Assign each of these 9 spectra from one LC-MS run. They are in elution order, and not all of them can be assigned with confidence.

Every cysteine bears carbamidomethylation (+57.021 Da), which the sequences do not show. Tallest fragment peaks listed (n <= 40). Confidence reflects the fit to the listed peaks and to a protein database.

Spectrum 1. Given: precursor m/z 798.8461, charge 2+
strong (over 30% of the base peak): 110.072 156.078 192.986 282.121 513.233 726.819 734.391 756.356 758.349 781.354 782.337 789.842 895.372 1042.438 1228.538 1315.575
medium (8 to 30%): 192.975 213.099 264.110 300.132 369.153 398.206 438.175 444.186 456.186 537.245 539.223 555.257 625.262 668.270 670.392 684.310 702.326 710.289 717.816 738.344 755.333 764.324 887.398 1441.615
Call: SGHSSVFGQHESGSGH
Confidence: very high, 99%
Peak assignments: 110.072 -> H immonium | 282.121 -> b3 | 156.078 -> y1 | 1042.438 -> y10 | 789.842 -> p-H2O(2+) | 895.372 -> y9 | 1228.538 -> y12 | 726.819 -> y14(2+) | 1315.575 -> y13 | 537.245 -> b6-H2O | 369.153 -> b4 | 444.186 -> y5 | 710.289 -> y7 | 438.175 -> b5-H2O | 264.110 -> b3-H2O | 555.257 -> b6 | 213.099 -> y2 | 456.186 -> b5 | 717.816 -> y14-H2O(2+) | 755.333 -> y15(2+) | 684.310 -> b7-H2O | 300.132 -> y3 | 702.326 -> b7 | 887.398 -> b9 | 1441.615 -> b15

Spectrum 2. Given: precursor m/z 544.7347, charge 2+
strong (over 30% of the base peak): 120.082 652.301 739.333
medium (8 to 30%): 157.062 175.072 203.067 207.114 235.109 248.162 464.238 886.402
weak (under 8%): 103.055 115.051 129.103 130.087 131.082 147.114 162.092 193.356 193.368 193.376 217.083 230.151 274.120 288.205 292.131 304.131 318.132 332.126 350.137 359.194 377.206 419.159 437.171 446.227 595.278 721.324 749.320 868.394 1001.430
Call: SDFSGMSETK
Confidence: very high, 99%
Peak assignments: 120.082 -> F immonium | 739.333 -> y7 | 652.301 -> y6 | 886.402 -> y8 | 203.067 -> b2 | 175.072 -> a2 | 248.162 -> y2 | 235.109 -> int. FS | 464.238 -> y4 | 207.114 -> int. FS-CO | 721.324 -> y7-H2O | 129.103 -> y1-H2O | 595.278 -> y5 | 350.137 -> b3 | 147.114 -> y1 | 359.194 -> y3-H2O | 230.151 -> y2-H2O | 332.126 -> b3-H2O | 130.087 -> y1-NH3 | 1001.430 -> y9 | 318.132 -> int. SET | 292.131 -> int. FSG | 377.206 -> y3 | 217.083 -> int. SE | 437.171 -> b4 | 868.394 -> y8-H2O | 274.120 -> int. FSG-H2O | 419.159 -> b4-H2O | 446.227 -> y4-H2O

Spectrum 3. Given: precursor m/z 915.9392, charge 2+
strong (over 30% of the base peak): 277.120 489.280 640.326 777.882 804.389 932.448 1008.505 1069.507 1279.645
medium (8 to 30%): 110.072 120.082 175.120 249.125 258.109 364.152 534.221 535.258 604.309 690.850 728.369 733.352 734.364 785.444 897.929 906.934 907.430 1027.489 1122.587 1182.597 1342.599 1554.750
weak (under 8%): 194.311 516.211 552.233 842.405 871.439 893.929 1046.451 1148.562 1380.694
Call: FESSTPLHQAEDSQVR
Confidence: very high, 99%
Peak assignments: 1279.645 -> y11 | 640.326 -> y11(2+) | 1069.507 -> y9 | 932.448 -> y8 | 489.280 -> y4 | 804.389 -> y7 | 777.882 -> y14(2+) | 277.120 -> b2 | 907.430 -> p-NH3(2+) | 535.258 -> y9(2+) | 906.934 -> p-H2O(2+) | 690.850 -> y12(2+) | 175.120 -> y1 | 120.082 -> F immonium | 249.125 -> a2 | 1342.599 -> b12 | 734.364 -> y13(2+) | 364.152 -> b3 | 110.072 -> H immonium | 604.309 -> y5 | 1182.597 -> y10 | 534.221 -> b5-H2O | 733.352 -> y6 | 1027.489 -> b9 | 1554.750 -> y14 | 1380.694 -> y12 | 842.405 -> y15(2+) | 552.233 -> b5

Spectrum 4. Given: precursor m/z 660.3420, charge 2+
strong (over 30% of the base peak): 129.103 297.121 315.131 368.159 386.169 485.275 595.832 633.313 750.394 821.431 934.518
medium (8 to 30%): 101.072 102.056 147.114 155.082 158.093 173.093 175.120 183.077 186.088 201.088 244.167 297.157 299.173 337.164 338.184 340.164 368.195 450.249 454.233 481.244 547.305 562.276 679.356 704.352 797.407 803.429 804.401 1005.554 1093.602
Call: EANALAAGHPAQAV
Confidence: very high, 99%
Peak assignments: 821.431 -> y9 | 297.121 -> b3-H2O | 485.275 -> y5 | 368.159 -> b4-H2O | 315.131 -> b3 | 750.394 -> y8 | 934.518 -> y10 | 386.169 -> b4 | 186.088 -> int. AN | 804.401 -> y9-NH3 | 679.356 -> y7 | 173.093 -> a2 | 337.164 -> int. AAGH | 183.077 -> b2-H2O | 299.173 -> y3-H2O | 201.088 -> b2 | 297.157 -> int. PAQ | 1005.554 -> y11 | 158.093 -> int. AN-CO | 101.072 -> Q immonium | 368.195 -> int. PAQA | 102.056 -> a1 | 481.244 -> b5-H2O

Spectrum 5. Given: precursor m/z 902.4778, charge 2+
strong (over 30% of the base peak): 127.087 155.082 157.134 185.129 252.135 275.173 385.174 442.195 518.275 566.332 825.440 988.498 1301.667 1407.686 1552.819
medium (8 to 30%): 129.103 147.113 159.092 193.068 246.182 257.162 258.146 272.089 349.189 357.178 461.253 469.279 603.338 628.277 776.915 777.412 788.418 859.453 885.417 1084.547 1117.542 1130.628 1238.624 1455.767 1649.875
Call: GPPPPGGNPQ[Deamidated]QPLPPPAGK
Confidence: low, 55%
Competing matches: GPPPPGGNPQQ[Deamidated]PLPPPAGK (low, 45%)
Peak assignments for the first candidate: 566.332 -> y6 | 155.082 -> b2 | 825.440 -> y17(2+) | 127.087 -> a2 | 1552.819 -> y16 | 275.173 -> y3 | 252.135 -> b3 | 1649.875 -> y17 | 147.113 -> y1 | 469.279 -> y5 | 1238.624 -> b13 | 777.412 -> y16(2+) iso1 | 258.146 -> y3-NH3 | 1455.767 -> y15 | 349.189 -> b4 | 776.915 -> y16(2+) | 257.162 -> y3-H2O | 1130.628 -> y11 | 129.103 -> y1-H2O

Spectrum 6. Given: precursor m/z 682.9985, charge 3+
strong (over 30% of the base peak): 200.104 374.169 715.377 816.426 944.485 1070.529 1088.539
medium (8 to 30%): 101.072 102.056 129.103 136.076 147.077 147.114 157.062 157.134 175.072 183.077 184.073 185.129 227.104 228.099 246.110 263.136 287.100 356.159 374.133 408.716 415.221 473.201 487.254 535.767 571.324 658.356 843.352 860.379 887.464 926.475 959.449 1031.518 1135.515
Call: SSAQLSDGNVGSGATGSRPEGL
Confidence: very high, 99%
Peak assignments: 715.377 -> y7 | 816.426 -> y8 | 1088.539 -> y12 | 374.169 -> b4 | 944.485 -> y10 | 1070.529 -> y12-H2O | 200.104 -> int. AQ | 228.099 -> b3-H2O | 658.356 -> y6 | 1031.518 -> y11 | 860.379 -> b9 | 887.464 -> y9 | 487.254 -> b5 | 175.072 -> b2 | 415.221 -> y4 | 157.062 -> b2-H2O | 101.072 -> Q immonium | 374.133 -> int. SDGN | 926.475 -> y10-H2O | 147.077 -> a2 | 246.110 -> b3 | 227.104 -> int. PE | 356.159 -> b4-H2O | 535.767 -> y12-H2O(2+) | 571.324 -> y5 | 959.449 -> b10 | 408.716 -> y8(2+) | 287.100 -> int. DGN | 843.352 -> b9-NH3 | 102.056 -> E immonium

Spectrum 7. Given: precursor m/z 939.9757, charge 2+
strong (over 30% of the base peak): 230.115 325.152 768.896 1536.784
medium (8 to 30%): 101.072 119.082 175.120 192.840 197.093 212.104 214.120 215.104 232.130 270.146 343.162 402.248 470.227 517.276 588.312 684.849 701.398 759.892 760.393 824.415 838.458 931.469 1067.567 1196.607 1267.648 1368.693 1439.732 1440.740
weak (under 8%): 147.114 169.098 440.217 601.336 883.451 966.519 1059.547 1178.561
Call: [Acetyl]-ATQPATAETQHIADQVR
Confidence: very high, 99%
Peak assignments: 768.896 -> y14(2+) | 1536.784 -> y14 | 230.115 -> int. TQ | 325.152 -> b3-H2O | 588.312 -> y5 | 1267.648 -> y11 | 197.093 -> b2-H2O | 402.248 -> y3 | 1067.567 -> y9 | 1196.607 -> y10 | 215.104 -> b2 | 838.458 -> y7 | 343.162 -> b3 | 212.104 -> int. TQ-H2O | 824.415 -> y15-NH3(2+) | 101.072 -> Q immonium | 1368.693 -> y12 | 931.469 -> p-NH3(2+) | 175.120 -> y1 | 701.398 -> y6 | 270.146 -> int. PAT | 517.276 -> y4 | 1440.740 -> y13 iso1 | 1439.732 -> y13 | 684.849 -> y12(2+) | 760.393 -> y14-H2O(2+) iso1 | 759.892 -> y14-H2O(2+) | 470.227 -> int. PATAE | 440.217 -> b4 | 883.451 -> y16(2+) | 966.519 -> y8 | 169.098 -> int. PA

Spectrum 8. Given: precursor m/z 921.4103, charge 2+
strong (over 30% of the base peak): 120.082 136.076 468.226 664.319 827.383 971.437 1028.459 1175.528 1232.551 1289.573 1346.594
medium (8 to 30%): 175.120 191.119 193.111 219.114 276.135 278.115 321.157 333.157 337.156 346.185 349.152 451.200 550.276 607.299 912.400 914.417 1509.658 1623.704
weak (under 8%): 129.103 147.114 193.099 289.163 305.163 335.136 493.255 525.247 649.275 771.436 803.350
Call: FAGGYGGGFGGSYGGGFGGGR
Confidence: very high, 99%
Peak assignments: 1028.459 -> y12 | 1346.594 -> y16 | 120.082 -> F immonium | 664.319 -> y8 | 1289.573 -> y15 | 1232.551 -> y14 | 971.437 -> y11 | 1175.528 -> y13 | 827.383 -> y9 | 136.076 -> Y immonium | 346.185 -> y4 | 914.417 -> y10 | 191.119 -> a2 | 333.157 -> b4 | 219.114 -> b2 | 607.299 -> y7 | 1623.704 -> y19 | 1509.658 -> y17 | 175.120 -> y1 | 550.276 -> y6 | 278.115 -> int. GGY | 912.400 -> p-H2O(2+) | 276.135 -> b3 | 349.152 -> int. AGGY | 289.163 -> y3 | 649.275 -> b8-H2O | 803.350 -> y19-H2O(2+) | 335.136 -> int. GGYG | 493.255 -> y5 | 305.163 -> a4

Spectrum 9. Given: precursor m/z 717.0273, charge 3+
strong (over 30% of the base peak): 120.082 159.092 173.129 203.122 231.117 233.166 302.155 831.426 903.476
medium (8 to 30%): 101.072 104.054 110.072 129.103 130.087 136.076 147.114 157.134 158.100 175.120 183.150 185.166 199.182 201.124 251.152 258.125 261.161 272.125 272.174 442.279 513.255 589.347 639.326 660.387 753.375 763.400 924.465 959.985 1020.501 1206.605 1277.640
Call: MVAWGVDLASVEQHINSHR
Confidence: very high, 99%
Peak assignments: 203.122 -> a2 | 231.117 -> b2 | 831.426 -> y15(2+) | 159.092 -> W immonium | 302.155 -> b3 | 959.985 -> y17(2+) | 110.072 -> H immonium | 175.120 -> y1 | 1206.605 -> y10 | 924.465 -> y16(2+) | 104.054 -> M immonium | 1020.501 -> y8 | 753.375 -> y13(2+) | 513.255 -> y4 | 101.072 -> Q immonium | 251.152 -> int. HI | 1277.640 -> y11 | 763.400 -> y6 | 639.326 -> y11(2+) | 258.125 -> int. AW | 272.125 -> int. GVD

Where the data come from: Sample origin: Homo sapiens. Recorded for this sample: material: saliva; clinical group: healthy; fraction: 8. MS/MS fragmentation: HCD.